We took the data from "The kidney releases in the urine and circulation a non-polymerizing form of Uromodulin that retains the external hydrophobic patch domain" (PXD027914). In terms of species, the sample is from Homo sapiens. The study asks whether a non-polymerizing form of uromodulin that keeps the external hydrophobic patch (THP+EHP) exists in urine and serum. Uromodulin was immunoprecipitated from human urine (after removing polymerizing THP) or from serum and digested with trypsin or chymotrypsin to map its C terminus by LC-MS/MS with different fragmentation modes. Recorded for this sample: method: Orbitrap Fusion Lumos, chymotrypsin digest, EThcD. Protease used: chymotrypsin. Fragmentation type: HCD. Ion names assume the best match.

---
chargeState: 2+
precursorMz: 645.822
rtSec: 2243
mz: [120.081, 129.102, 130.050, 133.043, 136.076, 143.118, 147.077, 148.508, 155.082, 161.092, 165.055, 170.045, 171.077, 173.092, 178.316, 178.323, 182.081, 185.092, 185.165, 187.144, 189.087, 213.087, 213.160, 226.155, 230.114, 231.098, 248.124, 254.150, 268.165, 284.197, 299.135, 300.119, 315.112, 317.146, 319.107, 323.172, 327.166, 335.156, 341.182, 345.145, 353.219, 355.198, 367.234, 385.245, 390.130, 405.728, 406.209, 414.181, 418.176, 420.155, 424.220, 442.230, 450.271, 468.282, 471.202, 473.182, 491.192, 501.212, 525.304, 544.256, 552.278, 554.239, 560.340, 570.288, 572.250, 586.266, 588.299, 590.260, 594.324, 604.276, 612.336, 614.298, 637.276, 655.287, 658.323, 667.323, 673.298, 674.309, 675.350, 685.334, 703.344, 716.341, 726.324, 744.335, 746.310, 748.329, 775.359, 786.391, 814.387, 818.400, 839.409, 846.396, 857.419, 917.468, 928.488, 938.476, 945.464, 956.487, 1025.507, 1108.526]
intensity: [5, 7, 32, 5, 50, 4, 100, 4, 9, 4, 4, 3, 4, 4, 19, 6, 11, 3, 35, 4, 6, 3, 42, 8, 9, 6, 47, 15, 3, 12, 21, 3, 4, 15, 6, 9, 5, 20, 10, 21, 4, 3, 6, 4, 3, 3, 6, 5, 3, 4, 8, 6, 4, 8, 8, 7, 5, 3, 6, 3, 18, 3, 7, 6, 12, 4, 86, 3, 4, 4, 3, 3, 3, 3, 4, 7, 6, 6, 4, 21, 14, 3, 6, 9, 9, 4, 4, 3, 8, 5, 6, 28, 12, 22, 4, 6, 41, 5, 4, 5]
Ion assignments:
y1 +Q: 147.077
y2 +T: 248.124
y3 +S: 335.156
y6 +PGV: 588.299
y7 +C[Carbamidomethyl]: 748.329
b2 +VL: 213.160
b3 +A: 284.197
b4 +T: 385.245
b7 +TGC[Carbamidomethyl]: 703.344
b9 +PG: 857.419
b10 +V: 956.487
y1-NH3: 130.050
y2-H2O: 230.114
y2-NH3: 231.098
y3-H2O: 317.146
y6-H2O: 570.288
b4-H2O: 367.234
b5-H2O: 468.282
b6-H2O: 525.304
b7-H2O: 685.334
b9-H2O: 839.409
b10-H2O: 938.476
b11-H2O: 1025.507
a2: 185.165
a7: 675.350
a10: 928.488
internal PG: 155.082
internal ST-CO: 161.092
internal ST-H2O: 171.077
internal AT: 173.092
internal ST: 189.087
internal PGV: 254.150
internal GC[Carbamidomethyl]P: 315.112
internal TGC[Carbamidomethyl]: 319.107
internal PGVS: 341.182
internal C[Carbamidomethyl]PGV: 414.181
internal TTGC[Carbamidomethyl]: 420.155
internal PGVST: 442.230
immonium C(cam): 133.043
Sequences that fit:
1. VLATTGC[Carbamidomethyl]PGVSTQ (secure, 99%)
Modifications: carbamidomethylation on C7
Matched intensity: 55%
Bond coverage: 9 of 12
From protein: IgGFc-binding protein (FCGBP, Q9Y6R7)
Taxon: Homo sapiens
Neutral mass: 1289.629 Da
Peptide ends: one end was not made by the enzyme